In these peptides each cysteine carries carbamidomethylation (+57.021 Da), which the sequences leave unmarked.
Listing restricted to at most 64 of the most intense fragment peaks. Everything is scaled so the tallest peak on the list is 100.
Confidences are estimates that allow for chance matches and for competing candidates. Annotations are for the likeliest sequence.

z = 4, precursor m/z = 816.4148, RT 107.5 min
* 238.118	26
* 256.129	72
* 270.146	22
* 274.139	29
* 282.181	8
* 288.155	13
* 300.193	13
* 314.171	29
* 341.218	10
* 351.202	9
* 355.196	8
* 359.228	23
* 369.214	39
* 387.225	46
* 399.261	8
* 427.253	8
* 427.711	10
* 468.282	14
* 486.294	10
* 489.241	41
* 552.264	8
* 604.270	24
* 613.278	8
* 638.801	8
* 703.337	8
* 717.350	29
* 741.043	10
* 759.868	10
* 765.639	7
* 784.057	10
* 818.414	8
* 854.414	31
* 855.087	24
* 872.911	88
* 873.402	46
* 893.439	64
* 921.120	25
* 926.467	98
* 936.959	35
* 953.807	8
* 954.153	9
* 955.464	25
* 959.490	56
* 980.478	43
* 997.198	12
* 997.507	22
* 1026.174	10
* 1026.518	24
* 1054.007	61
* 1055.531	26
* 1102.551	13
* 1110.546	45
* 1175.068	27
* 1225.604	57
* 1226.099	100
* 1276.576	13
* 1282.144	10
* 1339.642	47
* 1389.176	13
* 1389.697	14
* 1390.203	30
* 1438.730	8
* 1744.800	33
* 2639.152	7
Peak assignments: 256.129 [b3-H2O] | 270.146 [internal-SSI-H2O] | 274.139 [b3] | 282.181 [internal-SIV-H2O] | 288.155 [internal-SSI] | 300.193 [internal-SIV] | 314.171 [internal-VVN(deam)] | 355.196 [internal-KPE] | 359.228 [a4] | 369.214 [b4-H2O] | 387.225 [b4] | 399.261 [internal-SIVV] | 427.253 [internal-IVVN(deam)] | 427.711 [y7(2+)] | 468.282 [b5-H2O] | 486.294 [b5] | 489.241 [y4] | 604.270 [y5] | 638.801 [y11(2+)] | 717.350 [y6] | 759.868 [y13(2+)] | 854.414 [y7] | 855.087 [y22(3+)] | 872.911 [y15(2+)] | 893.439 [y23(3+)] | 926.467 [y24(3+)] | 936.959 [y16(2+)] | 955.464 [y8] | 959.490 [y25(3+)] | 980.478 [y17(2+)] | 1026.174 [y27(3+)] | 1026.518 [b10-NH3] | 1054.007 [y18(2+)] | 1110.546 [y19(2+)] | 1175.068 [y20(2+)] | 1225.604 [y21(2+)] | 1226.099 [y21(2+) M+1] | 1276.576 [y11] | 1282.144 [y22(2+)] | 1339.642 [y23(2+)] | 1389.176 [y24(2+)] | 1438.730 [y25(2+)] | 1744.800 [y15]
Best hit: VSSIVVN(deam)ITELFSKPELESSFTHLDQGER (near certain)
Modifications: deamidation on N7
Elemental formula: C144H228N36O50
Theoretical neutral mass: 3261.6405 Da
Error: -3.2 ppm
Cleavages seen: 20 of 28
From protein: Platelet endothelial cell adhesion molecule (PECAM1, P16284)
Location: 314-342
Taxon: Homo sapiens
Order not fixed by the main ion series: V1-S2, P15-E16, L17-E18, S19-F21, Q26-R29

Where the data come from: Sample from Homo sapiens. Recorded for this sample: material: lung tissue; clinical group: adjacent non-malignant lung tissue; method: nanoLC-MS/MS, Q Exactive Plus, data-dependent, label-free. Proteins were digested with trypsin. Fragmentation was carried out by HCD.